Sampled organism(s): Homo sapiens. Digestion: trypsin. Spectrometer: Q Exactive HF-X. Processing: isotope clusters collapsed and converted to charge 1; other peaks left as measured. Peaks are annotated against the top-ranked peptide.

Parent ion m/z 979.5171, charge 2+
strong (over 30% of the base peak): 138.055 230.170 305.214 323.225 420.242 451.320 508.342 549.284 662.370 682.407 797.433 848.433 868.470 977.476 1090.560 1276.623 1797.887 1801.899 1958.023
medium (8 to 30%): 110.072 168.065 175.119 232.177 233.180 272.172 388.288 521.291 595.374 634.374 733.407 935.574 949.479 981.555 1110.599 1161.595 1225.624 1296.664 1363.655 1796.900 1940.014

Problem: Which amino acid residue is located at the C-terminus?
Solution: Lysine, written K.

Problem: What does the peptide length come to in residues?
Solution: Length: 13 residues.

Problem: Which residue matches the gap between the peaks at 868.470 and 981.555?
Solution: Gap 113.085: leucine or isoleucine (L/I), residue mass 113.084.

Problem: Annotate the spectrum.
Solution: 1958.023 is parent, 682.407 is y(4), 848.433 is b(5), 977.476 is b(6), 451.320 is y(1), 420.242 is b(1), 868.470 is y(6), 1276.623 is b(9), 549.284 is b(2), 305.214 is intact tag, 662.370 is b(3), 1090.560 is b(7), 797.433 is y(5), 508.342 is y(2), 733.407 is b(4), 1110.599 is y(8), 981.555 is y(7), 595.374 is y(3), 1161.595 is b(8), 1225.624 is y(9), 634.374 is a(3), 1296.664 is y(10), 521.291 is a(2), 1363.655 is b(10), 949.479 is a(6)

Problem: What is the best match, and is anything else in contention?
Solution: (tmtpro)-DELADEIAN(deam)SSGK(tmtpro)
P(correct): 0.99
Next best: n/a

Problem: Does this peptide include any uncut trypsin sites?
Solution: No missed sites.

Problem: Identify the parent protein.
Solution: Myosin-9 (MYH9, P35579), residues 1704 to 1716.

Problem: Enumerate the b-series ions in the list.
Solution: b1, b2, b3, b4, b5, b6, b7, b8, b9 and b10.